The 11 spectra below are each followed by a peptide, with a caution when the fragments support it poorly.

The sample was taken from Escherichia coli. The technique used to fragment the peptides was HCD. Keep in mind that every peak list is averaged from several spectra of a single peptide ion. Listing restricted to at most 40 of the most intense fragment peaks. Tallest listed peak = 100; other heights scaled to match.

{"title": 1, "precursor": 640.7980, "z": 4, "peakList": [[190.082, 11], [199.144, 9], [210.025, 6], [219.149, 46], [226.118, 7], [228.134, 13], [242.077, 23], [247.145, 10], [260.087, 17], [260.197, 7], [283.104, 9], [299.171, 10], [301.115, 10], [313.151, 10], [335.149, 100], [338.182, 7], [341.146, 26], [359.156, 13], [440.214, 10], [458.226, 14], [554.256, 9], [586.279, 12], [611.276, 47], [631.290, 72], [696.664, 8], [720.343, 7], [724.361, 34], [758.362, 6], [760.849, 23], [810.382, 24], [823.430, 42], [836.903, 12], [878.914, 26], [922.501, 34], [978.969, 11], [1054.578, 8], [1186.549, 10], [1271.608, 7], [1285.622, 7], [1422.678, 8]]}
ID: DGQTAMSIHVMQGERELVQDC[Carbamidomethyl]R 0.90
Molecular formula: C102H170N34O37S3
Intensity explained: 32%
Fragment annotation:
mz,ion
228.134,internal VQ
283.104,b3-H2O
301.115,b3
335.149,y2
338.182,internal SIH
696.664,y17^3
720.343,y18^3
760.849,y12^2
810.382,y13^2
878.914,y14^2
978.969,y16^2
1186.549,y9-H2O

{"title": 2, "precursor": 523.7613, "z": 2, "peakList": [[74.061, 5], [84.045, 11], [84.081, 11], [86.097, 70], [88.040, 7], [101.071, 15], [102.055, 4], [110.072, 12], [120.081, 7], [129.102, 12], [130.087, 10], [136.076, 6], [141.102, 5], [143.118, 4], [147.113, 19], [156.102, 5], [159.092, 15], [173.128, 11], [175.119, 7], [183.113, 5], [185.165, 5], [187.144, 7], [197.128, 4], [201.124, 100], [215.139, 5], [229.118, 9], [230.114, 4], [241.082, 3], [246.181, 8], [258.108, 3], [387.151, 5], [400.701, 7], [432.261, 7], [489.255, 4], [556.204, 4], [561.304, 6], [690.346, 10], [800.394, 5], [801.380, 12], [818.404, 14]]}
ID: DIQEEWVK 0.99
Molecular formula: C47H71N11O16
Intensity explained: 79%
Fragment annotation:
mz,ion
84.045,imm. E-H2O
84.081,imm. K-NH3
86.097,imm. L/I
88.040,a1
101.071,imm. Q
102.055,imm. E
129.102,y1-H2O
130.087,y1-NH3
147.113,y1
159.092,imm. W
201.124,a2
229.118,b2
230.114,internal QE-CO
246.181,y2
258.108,internal QE
387.151,internal QEE
400.701,y6-H2O^2
432.261,y3
561.304,y4
690.346,y5
800.394,y6-H2O
801.380,y6-NH3
818.404,y6

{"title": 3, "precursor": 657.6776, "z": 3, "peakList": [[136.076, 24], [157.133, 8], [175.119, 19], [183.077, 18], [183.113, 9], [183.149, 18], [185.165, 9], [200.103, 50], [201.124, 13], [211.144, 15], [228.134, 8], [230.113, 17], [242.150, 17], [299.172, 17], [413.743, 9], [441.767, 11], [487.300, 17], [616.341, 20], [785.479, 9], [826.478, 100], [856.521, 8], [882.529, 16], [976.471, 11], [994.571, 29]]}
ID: AQVFTDSLN[Deamidated]PAPLEALAGR 0.90
Molecular formula: C87H139N23O29
Intensity explained: 76%
Fragment annotation:
mz,ion
175.119,y1
183.077,b2-NH3
183.113,internal SL-H2O
183.149,internal PL-CO
200.103,b2
201.124,internal SL
211.144,internal PL
228.134,internal QV
242.150,internal LAG
299.172,b3
413.743,y8^2
487.300,y5
616.341,y6
826.478,y8
994.571,y10

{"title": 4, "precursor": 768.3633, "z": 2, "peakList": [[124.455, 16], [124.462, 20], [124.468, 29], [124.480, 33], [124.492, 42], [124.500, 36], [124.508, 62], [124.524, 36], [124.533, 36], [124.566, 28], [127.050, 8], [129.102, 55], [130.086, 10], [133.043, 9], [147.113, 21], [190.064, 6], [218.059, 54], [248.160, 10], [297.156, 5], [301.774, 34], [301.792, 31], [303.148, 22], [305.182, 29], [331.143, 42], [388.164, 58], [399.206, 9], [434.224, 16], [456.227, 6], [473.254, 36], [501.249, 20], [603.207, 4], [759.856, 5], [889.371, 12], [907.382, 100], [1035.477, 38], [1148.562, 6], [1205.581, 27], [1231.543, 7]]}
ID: C[Carbamidomethyl]GIGIKPC[Carbamidomethyl]SEEGTK 0.99
Molecular formula: C62H106N18O23S2
Intensity explained: 58%
Fragment annotation:
mz,ion
129.102,y1-H2O
130.086,y1-NH3
133.043,a1
147.113,y1
190.064,a2
218.059,b2
248.160,y2
303.148,a3
305.182,y3
331.143,b3
388.164,b4
434.224,y4
473.254,a5
501.249,b5
603.207,internal PC[Carbamidomethyl]SEE
759.856,p-NH3^2
889.371,y8-H2O
907.382,y8
1035.477,y9
1148.562,y10
1205.581,y11
1231.543,b11

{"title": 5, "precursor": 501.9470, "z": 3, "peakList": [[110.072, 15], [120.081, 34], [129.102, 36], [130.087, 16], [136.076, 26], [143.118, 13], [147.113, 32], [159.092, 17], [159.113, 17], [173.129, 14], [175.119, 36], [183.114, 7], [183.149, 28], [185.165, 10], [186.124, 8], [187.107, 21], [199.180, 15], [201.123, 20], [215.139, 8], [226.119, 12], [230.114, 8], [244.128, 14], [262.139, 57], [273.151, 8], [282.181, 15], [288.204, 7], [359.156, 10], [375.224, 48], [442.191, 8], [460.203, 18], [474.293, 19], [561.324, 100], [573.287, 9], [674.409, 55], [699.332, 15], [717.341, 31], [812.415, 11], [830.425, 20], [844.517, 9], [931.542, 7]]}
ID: DKDTISGLISVIDK 0.99
Molecular formula: C65H114N16O24
Intensity explained: 72%
Fragment annotation:
mz,ion
129.102,y1-H2O
130.087,y1-NH3
147.113,y1
159.113,internal SV-CO
173.129,internal IS-CO
183.114,internal IS-H2O
187.107,internal SV
201.123,internal IS
215.139,internal TI
226.119,b2-H2O
244.128,b2
262.139,y2
359.156,b3
375.224,y3
442.191,b4-H2O
460.203,b4
474.293,y4
561.324,y5
573.287,b5
674.409,y6
699.332,b7-H2O
717.341,b7
812.415,b8-H2O
830.425,b8
844.517,y8
931.542,y9

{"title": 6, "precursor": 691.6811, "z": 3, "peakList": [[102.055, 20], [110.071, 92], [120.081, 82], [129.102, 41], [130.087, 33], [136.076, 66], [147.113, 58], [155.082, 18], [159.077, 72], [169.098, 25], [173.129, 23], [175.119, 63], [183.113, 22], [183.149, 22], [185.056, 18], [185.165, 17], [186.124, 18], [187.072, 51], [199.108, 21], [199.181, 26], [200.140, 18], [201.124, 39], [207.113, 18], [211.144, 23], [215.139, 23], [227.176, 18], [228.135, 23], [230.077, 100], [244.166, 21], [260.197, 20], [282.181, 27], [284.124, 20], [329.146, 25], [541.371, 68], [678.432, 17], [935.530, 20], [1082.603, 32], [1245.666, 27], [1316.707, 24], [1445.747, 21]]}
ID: DAIN[Deamidated]NVEAYFEQHPALLK 0.60; or DAINN[Deamidated]VEAYFEQHPALLK 0.40
Fragment annotation for the first candidate:
mz,ion
102.055,imm. E
110.071,imm. H
120.081,imm. F
129.102,y1-H2O
130.087,y1-NH3
136.076,imm. Y
147.113,y1
159.077,a2
169.098,internal PA
187.072,b2
199.181,internal LL-CO
227.176,internal LL
230.077,internal N[Deamidated]N
260.197,y2
282.181,internal PAL
329.146,internal N[Deamidated]NV
541.371,y5
678.432,y6
935.530,y8
1082.603,y9
1245.666,y10
1316.707,y11
1445.747,y12

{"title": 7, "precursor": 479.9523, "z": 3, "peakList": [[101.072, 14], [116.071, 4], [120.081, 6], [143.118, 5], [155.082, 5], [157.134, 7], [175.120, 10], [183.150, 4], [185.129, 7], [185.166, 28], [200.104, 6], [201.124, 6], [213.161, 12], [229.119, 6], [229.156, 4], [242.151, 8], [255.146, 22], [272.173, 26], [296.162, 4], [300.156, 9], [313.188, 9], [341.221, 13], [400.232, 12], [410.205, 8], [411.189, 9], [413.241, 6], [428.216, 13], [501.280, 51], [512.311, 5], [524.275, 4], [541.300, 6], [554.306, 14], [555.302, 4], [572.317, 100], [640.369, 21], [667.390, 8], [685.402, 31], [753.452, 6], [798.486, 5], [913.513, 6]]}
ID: DIIANILLGKDPR 0.99
Molecular formula: C64H112N18O19
Intensity explained: 56%
Fragment annotation:
mz,ion
157.134,internal IA-CO
175.120,y1
185.129,internal IA
201.124,a2
229.119,b2
255.146,y2-NH3
272.173,y2
341.221,internal NIL
413.241,b4
554.306,y5-H2O
555.302,y5-H2O M+1
572.317,y5
640.369,b6
667.390,y6-H2O
685.402,y6
753.452,b7
798.486,y7

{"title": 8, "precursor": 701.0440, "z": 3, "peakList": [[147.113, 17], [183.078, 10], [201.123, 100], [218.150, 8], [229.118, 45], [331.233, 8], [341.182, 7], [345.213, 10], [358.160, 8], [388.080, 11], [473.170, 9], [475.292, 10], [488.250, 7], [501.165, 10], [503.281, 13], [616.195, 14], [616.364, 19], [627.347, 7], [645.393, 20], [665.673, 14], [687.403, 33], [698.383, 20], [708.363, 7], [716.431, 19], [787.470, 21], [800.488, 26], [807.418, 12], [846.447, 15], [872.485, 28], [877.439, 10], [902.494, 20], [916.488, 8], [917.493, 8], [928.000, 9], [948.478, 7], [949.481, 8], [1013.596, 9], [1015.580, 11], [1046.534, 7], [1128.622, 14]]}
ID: DIEPDKFKN[Deamidated]NVLALGDLAK 0.85; or DIEPDKFKNN[Deamidated]VLALGDLAK 0.15
Molecular formula: C94H153N23O31
Intensity explained: 57%
Fragment annotation for the first candidate:
mz,ion
147.113,y1
201.123,a2
218.150,y2
229.118,b2
331.233,y3
341.182,internal PDK
358.160,b3
488.250,internal PDKF
503.281,y5
616.364,y6
687.403,y7
800.488,y8
872.485,y16^2
877.439,b16-NH3^2
928.000,y17-H2O^2
1013.596,y10
1128.622,y11

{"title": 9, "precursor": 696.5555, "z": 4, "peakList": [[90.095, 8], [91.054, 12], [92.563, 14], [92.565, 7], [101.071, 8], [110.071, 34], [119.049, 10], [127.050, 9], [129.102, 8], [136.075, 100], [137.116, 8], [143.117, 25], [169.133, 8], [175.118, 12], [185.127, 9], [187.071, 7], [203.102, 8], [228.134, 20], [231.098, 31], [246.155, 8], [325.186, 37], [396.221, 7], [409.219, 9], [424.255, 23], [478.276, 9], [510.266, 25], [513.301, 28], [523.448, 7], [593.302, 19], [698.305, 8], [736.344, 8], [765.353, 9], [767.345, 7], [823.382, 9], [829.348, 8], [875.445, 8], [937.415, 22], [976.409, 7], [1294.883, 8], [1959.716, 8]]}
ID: AVGLHYFSKGN[Deamidated]GENSYGGN[Deamidated]GDM[Oxidation]TYAR 0.60; or AVGLHYFSKGN[Deamidated]GEN[Deamidated]SYGGNGDM[Oxidation]TYAR 0.15; or AVGLHYFSKGNGEN[Deamidated]SYGGN[Deamidated]GDM[Oxidation]TYAR 0.15
Fragment annotation for the first candidate:
mz,ion
110.071,imm. H
136.075,imm. Y
143.117,a2
175.118,y1
187.071,internal GE
228.134,b3
246.155,y2
409.219,y3
478.276,b5
510.266,y4
593.302,y5-CH4SO
765.353,y7-CH4SO
829.348,y7
875.445,b8

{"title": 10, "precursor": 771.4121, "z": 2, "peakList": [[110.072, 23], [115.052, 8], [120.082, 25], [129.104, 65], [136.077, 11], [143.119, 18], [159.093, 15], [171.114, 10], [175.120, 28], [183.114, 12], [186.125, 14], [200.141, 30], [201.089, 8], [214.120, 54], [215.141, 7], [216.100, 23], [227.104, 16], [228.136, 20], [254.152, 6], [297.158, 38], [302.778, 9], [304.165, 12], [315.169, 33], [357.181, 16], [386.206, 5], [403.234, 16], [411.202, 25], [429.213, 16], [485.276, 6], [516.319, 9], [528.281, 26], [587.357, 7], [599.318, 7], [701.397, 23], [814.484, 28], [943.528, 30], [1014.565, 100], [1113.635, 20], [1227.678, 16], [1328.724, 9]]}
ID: [Acetyl]-AVTN[Deamidated]VAELNALVER 0.99
Molecular formula: C66H112N18O24
Intensity explained: 49%
Fragment annotation:
mz,ion
143.119,internal VA-CO
171.114,internal VA
175.120,y1
200.141,internal LN-CO
201.089,internal AE
228.136,internal LN
304.165,y2
357.181,internal ELN
386.206,y3-NH3
403.234,y3
516.319,y4
528.281,b5
587.357,y5
599.318,b6
701.397,y6
814.484,y7
943.528,y8
1014.565,y9
1113.635,y10

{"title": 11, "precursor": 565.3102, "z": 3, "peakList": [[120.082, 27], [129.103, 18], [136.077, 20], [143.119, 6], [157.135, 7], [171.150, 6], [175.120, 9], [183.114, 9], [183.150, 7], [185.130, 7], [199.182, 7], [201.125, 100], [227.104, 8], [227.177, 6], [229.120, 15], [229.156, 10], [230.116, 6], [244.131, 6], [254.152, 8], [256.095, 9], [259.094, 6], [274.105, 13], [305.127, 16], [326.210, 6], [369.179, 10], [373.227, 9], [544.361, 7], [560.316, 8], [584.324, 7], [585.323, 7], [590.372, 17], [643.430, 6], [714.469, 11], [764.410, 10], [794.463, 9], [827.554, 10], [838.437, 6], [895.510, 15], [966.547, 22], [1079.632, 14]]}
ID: DLDGTILATGFPFKAK 0.90
Molecular formula: C79H124N18O23
Intensity explained: 60%
Fragment annotation:
mz,ion
120.082,imm. F
129.103,y1-H2O
157.135,internal LA-CO
185.130,internal LA
199.182,internal IL-CO
201.125,a2
227.177,internal IL
229.120,b2
230.116,internal ATG
256.095,internal DGT-H2O
274.105,internal DGT
373.227,internal PFK
590.372,y5
794.463,y7
895.510,y8
966.547,y9
1079.632,y10